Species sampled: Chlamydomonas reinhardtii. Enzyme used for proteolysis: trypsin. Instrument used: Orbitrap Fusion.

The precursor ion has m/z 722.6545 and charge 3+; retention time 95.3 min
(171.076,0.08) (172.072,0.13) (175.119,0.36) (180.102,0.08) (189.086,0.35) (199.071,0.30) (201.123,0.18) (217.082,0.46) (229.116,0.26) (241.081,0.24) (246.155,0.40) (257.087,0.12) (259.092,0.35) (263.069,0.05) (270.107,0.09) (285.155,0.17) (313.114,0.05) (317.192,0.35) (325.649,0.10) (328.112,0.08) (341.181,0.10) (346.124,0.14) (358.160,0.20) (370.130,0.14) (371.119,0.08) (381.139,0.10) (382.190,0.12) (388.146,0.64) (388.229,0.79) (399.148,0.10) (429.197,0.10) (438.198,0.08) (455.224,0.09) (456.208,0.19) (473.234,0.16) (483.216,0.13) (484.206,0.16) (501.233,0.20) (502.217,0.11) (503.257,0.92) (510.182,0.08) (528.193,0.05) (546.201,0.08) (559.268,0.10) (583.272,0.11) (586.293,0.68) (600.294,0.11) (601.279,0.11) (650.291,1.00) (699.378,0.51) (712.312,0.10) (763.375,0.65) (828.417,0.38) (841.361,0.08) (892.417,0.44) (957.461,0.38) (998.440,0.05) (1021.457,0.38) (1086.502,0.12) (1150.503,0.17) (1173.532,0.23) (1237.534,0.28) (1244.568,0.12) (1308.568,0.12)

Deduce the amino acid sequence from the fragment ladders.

The 3+ precursor at m/z 722.6545 corresponds to a neutral mass of 2164.942 Da.

y series read C-terminus first; origin at water plus a proton (19.018):
y1 175.119: +156.101 = R
y2 246.155: +71.036 = A
y3 317.192: +71.037 = A
y4 388.229: +71.037 = A
y5 503.257: +115.028 = D
y6 650.291: +147.034 = M(+15.99)
y7 763.375: +113.084 = L/I
y8 892.417: +129.042 = E
y9 1021.457: +129.040 = E
y10 1150.503: +129.046 = E
y11 1237.534: +87.031 = S
y12 1308.568: +71.034 = A
From the last y ion up to MH+: 857.38 = an unresolved gap

b series | from N-terminus | start H+ (1.007):
b2 217.082: +216.075 = a gap that could be C + L/I, or D + T, or E + S
b4 388.146: +171.064 = a gap that could be G + N
b5 501.233: +113.087 = L/I
b6 600.294: +99.061 = V

From b 600.294, y 1308.568 and the neutral mass: 258.09 = perhaps E + E

Partial sequence: [gap 216.075][gap 171.064]LV[gap 258.09]ASEEELM[+15.9949]DAAAR. Each L may be isoleucine.

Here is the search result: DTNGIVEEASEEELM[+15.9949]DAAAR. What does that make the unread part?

DT accounts for the 216.075 gap (calc. 216.075).
NG accounts for the 171.064 gap (calc. 171.064).
EE accounts for the 258.09 gap (calc. 258.085).
Total: 2164.943 Da calculated, 2164.942 Da from the precursor.

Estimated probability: 0.99
Peak annotations: y1 +R at 175.119, y2 +A at 246.155, y3 +A at 317.192, y4 +A at 388.229, y5 +D at 503.257, y6 +M[+15.9949] at 650.291, y6^2+ at 325.649, y7 +L at 763.375, y7^2+ at 382.190, y8 +E at 892.417, y9 +E at 1021.457, y10 +E at 1150.503, y11 +S at 1237.534, y12 +A at 1308.568, b2 +DT at 217.082, b4 +NG at 388.146, b5 +I at 501.233, b6 +V at 600.294, y6-CH4SO at 586.293, y7-CH4SO at 699.378, y8-CH4SO at 828.417, y8-NH3^2+ at 438.198, y9-CH4SO at 957.461, y10-CH4SO at 1086.502, y11-CH4SO at 1173.532, y12-CH4SO at 1244.568, b2-H2O at 199.071, b3-H2O at 313.114, b4-H2O at 370.130, b4-NH3 at 371.119, b5-H2O at 483.216, b5-NH3 at 484.206, b6-NH3 at 583.272, b7-NH3 at 712.312, b8-NH3 at 841.361, b10-H2O at 998.440, a2 at 189.086, a5 at 473.234, internal NG at 172.072, internal VE-CO at 201.123, internal VE at 229.116, internal EE-H2O at 241.081, internal EE at 259.092, internal M[+15.9949]D at 263.069, internal NGI at 285.155, internal SEE-H2O at 328.112, internal SEE at 346.124, internal VEE at 358.160, internal VEEA at 429.197